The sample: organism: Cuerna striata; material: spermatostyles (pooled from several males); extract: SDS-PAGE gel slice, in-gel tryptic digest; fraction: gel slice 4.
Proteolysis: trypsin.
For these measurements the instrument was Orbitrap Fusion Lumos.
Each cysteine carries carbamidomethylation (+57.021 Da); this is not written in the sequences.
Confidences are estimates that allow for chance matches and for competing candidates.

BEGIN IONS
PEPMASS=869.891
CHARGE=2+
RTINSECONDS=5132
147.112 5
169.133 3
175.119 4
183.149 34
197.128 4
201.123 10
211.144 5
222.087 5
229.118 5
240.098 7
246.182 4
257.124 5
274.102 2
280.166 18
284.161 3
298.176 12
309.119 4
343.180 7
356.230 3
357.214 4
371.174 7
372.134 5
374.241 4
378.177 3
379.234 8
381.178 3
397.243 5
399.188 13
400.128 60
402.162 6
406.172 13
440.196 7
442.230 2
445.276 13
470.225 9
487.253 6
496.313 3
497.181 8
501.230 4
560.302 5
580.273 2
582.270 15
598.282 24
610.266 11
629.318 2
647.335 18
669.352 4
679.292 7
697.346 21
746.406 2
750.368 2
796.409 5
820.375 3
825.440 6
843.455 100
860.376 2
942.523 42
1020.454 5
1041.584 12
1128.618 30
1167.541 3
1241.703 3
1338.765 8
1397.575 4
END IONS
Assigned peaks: 147.11 = y1 | 201.12 = a2 | 229.12 = b2 | 820.38 = y6 | 1020.45 = y8 | 1397.58 = y11
Leading candidate: DLIDDFAECHTQFK, 90%
Modifications: only the fixed ones
Formula: C76H111N19O26S
Theoretical neutral mass: 1737.7668 Da
Explained intensity: 5%
Bonds covered: 5 of 13
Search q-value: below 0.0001
From protein: Uncharacterized protein (g.16366, A0A1B6FJI4)
Residues: 54-67
Neutral mass: 1737.767 Da
Order taken from the database: D1-L2, D4-F6, A7-E8, C9-F13